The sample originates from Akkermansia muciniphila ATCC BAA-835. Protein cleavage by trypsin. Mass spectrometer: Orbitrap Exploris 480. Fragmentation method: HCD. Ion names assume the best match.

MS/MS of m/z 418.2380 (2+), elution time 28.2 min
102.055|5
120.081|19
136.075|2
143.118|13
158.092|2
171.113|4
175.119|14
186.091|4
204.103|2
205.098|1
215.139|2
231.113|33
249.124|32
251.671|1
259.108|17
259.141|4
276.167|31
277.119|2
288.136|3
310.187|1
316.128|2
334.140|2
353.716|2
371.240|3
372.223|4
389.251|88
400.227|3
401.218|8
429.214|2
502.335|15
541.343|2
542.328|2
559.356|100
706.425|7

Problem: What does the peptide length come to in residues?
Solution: The peptide has 7 residues.

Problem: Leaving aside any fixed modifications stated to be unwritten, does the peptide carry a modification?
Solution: No modification to report.

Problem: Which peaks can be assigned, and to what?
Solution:
* 102.055 = a1+
* 120.081 = imm(F)
* 143.118 = int. GL-CO
* 158.092 = y1-NH3+
* 171.113 = int. GL
* 175.119 = y1+
* 205.098 = int. FG
* 215.139 = int. LT
* 249.124 = a2+
* 251.671 = y4++
* 259.108 = b2-H2O+
* 259.141 = y2-NH3+
* 276.167 = y2+
* 277.119 = b2+
* 316.128 = b3-H2O+
* 334.140 = b3+
* 353.716 = y6++
* 371.240 = y3-H2O+
* 372.223 = y3-NH3+
* 389.251 = y3+
* 429.214 = b4-H2O+
* 502.335 = y4+
* 541.343 = y5-H2O+
* 542.328 = y5-NH3+
* 559.356 = y5+
* 706.425 = y6+

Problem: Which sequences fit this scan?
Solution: EFGLLTR, firm

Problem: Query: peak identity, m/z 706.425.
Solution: m/z 706.425 is assigned as y6+, that is, the last 6 residues (FGLLTR), charge 1+.

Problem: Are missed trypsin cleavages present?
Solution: Missed cleavages: none.